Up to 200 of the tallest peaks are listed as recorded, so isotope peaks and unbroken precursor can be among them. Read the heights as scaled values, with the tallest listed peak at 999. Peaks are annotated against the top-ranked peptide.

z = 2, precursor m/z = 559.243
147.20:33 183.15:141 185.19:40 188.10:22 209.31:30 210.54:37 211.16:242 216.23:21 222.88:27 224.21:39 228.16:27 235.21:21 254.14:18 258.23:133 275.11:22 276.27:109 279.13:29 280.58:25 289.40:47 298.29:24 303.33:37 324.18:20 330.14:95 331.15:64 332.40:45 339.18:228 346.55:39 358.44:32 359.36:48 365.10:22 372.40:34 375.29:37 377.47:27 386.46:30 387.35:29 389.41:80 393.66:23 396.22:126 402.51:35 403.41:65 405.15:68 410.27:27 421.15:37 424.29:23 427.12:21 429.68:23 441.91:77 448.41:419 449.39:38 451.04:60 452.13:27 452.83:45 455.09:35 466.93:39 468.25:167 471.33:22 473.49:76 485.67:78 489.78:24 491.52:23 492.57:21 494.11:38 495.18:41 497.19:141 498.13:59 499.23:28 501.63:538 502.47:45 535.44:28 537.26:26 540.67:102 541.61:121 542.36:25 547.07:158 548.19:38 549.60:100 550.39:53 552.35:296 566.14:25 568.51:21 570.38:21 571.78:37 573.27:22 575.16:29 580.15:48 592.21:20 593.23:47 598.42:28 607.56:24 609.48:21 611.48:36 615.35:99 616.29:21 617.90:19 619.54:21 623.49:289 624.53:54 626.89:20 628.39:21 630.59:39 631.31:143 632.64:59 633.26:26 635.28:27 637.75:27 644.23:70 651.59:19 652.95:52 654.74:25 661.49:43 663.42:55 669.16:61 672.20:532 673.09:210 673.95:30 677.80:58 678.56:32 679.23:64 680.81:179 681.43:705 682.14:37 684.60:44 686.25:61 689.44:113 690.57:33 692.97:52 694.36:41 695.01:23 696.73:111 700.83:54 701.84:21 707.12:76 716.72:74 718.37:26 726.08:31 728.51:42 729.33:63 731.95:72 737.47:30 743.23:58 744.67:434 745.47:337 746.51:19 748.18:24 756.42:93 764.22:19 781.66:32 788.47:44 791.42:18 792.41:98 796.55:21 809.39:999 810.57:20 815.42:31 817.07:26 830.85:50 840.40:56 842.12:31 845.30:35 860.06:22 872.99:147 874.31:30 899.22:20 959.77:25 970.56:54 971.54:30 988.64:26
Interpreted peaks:
| m/z | ion |
|---|---|
| 147.20 | y1 +K |
| 276.27 | y2 +E |
| 389.41 | y3 +I |
| 552.35 | y4 +Y |
| 681.43 | y5 +E |
| 809.39 | y6 +Q |
| 566.14 | b4 |
| 729.33 | b5 +Y |
| 258.23 | y2-H2O |
| 791.42 | y6-H2O |
| 792.41 | y6-NH3 |
| 211.16 | b2-H3PO4 |
| 339.18 | b3-H3PO4 |
| 468.25 | b4-H3PO4 |
| 631.31 | b5-H3PO4 |
| 810.57 | y6 iso1 |
Matches:
1) [+42.0106]-S[+79.9663]VQEYIEK (prob. 99%)
PTMs: acetylation on the N-terminus and phosphorylation on S1
Calculated monoisotopic mass: 1116.4740 Da
Explained intensity: 27%
Backbone bonds with an ion: 6 of 7
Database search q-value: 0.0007
Residues whose order the peaks leave open: S1-V2

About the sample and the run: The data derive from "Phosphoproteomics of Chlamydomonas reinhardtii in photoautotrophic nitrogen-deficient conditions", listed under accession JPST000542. Sample conditions: organism: Chlamydomonas reinhardtii; material: cells; genotype: wild type; medium: photoautotrophic, nitrogen-deficient, air with 5% CO2. The peptides result from digestion with trypsin. Spectrometer: LTQ Orbitrap. Low-resolution MS/MS; allow 0.5 m/z on fragment masses.